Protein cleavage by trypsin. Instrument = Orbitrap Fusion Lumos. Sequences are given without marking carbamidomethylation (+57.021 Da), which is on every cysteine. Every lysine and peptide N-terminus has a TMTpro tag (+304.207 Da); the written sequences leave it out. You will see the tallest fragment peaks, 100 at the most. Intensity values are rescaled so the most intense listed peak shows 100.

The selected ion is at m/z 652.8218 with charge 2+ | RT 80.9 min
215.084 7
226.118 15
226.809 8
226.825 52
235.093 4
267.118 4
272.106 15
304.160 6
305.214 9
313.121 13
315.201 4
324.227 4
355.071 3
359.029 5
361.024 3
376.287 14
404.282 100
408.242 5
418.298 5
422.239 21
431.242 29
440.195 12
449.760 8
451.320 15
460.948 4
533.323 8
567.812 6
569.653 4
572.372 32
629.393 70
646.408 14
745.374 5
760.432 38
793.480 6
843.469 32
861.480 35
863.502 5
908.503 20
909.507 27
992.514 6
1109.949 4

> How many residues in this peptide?
Residue count: 9.

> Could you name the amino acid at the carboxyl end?
Y (tyrosine).

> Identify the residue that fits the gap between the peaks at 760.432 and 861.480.
For a gap of 101.048, the match is threonine (T), with residue mass 101.048.

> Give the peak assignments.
{"404.28": "b1", "629.39": "b4", "760.43": "b5", "861.48": "b6", "843.47": "b6-H2O", "572.37": "b3", "226.12": "int. PAG", "376.29": "a1", "313.12": "y2", "305.21": "whole tag", "992.51": "b7"}

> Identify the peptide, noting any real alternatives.
VPAGMTMMY
Confidence: firm

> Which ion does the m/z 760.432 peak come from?
m/z 760.432, ion b5, the first 5 residues (VPAGM), charge 1+.

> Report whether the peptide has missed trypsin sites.
Missed sites: 0.

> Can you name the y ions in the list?
y2.

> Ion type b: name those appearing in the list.
b1, b3, b4, b5, b6 and b7.